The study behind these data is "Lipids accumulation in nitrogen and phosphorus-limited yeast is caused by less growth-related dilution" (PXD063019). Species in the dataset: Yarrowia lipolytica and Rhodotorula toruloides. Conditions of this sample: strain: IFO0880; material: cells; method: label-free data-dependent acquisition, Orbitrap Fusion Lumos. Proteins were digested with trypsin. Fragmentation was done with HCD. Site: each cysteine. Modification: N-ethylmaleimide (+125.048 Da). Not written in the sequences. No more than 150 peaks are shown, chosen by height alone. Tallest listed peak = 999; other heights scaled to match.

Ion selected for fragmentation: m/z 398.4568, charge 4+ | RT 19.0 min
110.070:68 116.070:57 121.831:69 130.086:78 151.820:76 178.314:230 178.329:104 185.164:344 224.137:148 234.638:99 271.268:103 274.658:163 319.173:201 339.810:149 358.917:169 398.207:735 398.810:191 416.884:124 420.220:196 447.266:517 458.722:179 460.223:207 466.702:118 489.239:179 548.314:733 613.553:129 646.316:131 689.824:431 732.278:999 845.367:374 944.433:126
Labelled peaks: 548.314 y5, 447.266 y4, 689.824 y12^2+, 185.164 a2, 460.223 y12^3+, 274.658 y5^2+, 224.137 y4^2+, 646.316 y11^2+, 944.433 b8, 130.086 y1-17
Top hit: VLSERDEDVTSGRK
Match probability: 90%
Molecular formula: C64H111N21O26 | Share of listed intensity explained: 39% | Cleavages seen: 5 of 13 | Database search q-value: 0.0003 | Order not fixed by the main ion series: V1-L2, E4-D8, S11-K14